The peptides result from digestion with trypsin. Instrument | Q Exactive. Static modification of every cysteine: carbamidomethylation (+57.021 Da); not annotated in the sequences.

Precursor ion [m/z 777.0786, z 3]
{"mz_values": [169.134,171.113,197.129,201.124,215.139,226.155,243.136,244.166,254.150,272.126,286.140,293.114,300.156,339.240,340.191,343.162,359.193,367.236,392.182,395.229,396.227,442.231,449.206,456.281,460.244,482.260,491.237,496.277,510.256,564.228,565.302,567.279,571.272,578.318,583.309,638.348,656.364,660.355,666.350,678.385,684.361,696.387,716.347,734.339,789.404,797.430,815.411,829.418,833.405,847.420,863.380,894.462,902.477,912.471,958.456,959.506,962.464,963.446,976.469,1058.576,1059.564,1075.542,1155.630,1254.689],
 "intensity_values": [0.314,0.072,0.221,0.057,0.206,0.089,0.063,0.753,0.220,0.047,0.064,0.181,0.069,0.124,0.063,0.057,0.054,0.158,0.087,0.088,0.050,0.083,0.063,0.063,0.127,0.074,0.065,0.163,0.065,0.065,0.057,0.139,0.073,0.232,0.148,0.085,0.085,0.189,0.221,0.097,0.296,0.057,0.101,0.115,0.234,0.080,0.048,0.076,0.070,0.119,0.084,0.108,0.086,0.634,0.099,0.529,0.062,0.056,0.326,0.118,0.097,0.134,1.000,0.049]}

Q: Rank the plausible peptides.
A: EIGLDGVYEVVPVGIESITDPK (prob. 0.99)

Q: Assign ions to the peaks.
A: y_11 = 1155.630, y_2 = 244.166, y_9 = 959.506, b_9 = 976.469, int VP-CO = 169.134, b_7 = 684.361, y_7 = 789.404, y_11 2+ = 578.318, b_7-H2O = 666.350, int VP = 197.129, int PVG = 254.150, a_2 = 215.139, y_6 = 660.355, int YE = 293.114, int PVGIE = 496.277, int PVGI = 367.236, int PVGIES = 583.309, b_6-H2O = 567.279, b_10 = 1075.542, y_4 = 460.244, b_8 = 847.420, y_10 = 1058.576, b_9-H2O = 958.456, y_2-H2O = 226.155, b_4-H2O = 395.229, int VYE = 392.182, y_8 = 902.477, a_7 = 656.364, y_4-H2O = 442.231, b_8-H2O = 829.418, int IG = 171.113, b_3 = 300.156, b_5-H2O = 510.256, int GLD = 286.140, b_2 = 243.136, int GVYE = 449.206, int GLDG = 343.162, int SI = 201.124, y_3 = 359.193, y_12 = 1254.689, int DGV = 272.126

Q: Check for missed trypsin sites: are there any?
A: Zero missed sites.

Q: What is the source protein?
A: Methyltransferase type 11 domain-containing protein (FUG_LOCUS35077, A0A2H3FJC3, Gibberella zeae), residues 163 to 184.

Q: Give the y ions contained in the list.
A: y2, y3, y4, y6, y7, y8, y9, y10, y11 and y12.

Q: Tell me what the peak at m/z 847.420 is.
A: For m/z 847.420, the assignment is b_8: the first 8 residues (EIGLDGVY), charge 1+.